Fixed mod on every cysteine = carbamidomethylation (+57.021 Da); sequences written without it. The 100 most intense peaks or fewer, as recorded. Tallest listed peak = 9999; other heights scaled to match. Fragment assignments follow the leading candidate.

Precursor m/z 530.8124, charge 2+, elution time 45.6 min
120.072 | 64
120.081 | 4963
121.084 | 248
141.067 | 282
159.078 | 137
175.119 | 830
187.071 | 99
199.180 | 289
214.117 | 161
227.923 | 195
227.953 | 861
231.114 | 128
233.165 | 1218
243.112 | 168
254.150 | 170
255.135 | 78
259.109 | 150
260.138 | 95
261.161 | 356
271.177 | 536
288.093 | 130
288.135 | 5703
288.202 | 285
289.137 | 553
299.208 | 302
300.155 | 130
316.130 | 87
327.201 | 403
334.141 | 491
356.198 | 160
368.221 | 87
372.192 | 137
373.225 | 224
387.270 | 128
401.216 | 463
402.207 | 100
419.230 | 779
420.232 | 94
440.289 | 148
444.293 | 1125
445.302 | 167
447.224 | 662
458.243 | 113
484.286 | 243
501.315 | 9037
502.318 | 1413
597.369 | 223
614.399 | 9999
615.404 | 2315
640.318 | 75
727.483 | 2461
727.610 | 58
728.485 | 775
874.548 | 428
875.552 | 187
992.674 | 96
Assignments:
y1: 175.119
b3-H2O: 316.130
internal-GVAV: 327.201
b3: 334.141
a4: 419.230
a4 isotope: 420.232
y4: 444.293
b4: 447.224
y5-NH3: 484.286
y5: 501.315
y5 isotope: 502.318
y6-NH3: 597.369
y6: 614.399
y6 isotope: 615.404
y7: 727.483
y7 isotope: 728.485
Ranked matches:
* M[+15.9949]VSLLGVAVR: 99%
PTMs: oxidation on M1
Elemental formula: C46H85N13O13S
Monoisotopic mass: 1059.6111 Da
Error: -0.8 ppm
Intensity explained: 61%
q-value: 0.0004
Neutral mass: 1059.610 Da
Residues whose order the peaks leave open: M1-S3, V7-V9

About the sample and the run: The study's record names Mus musculus and Heterocephalus glaber. Digestion: trypsin. The measurements used Orbitrap Exploris 480 as the mass spectrometer and HCD for fragmentation.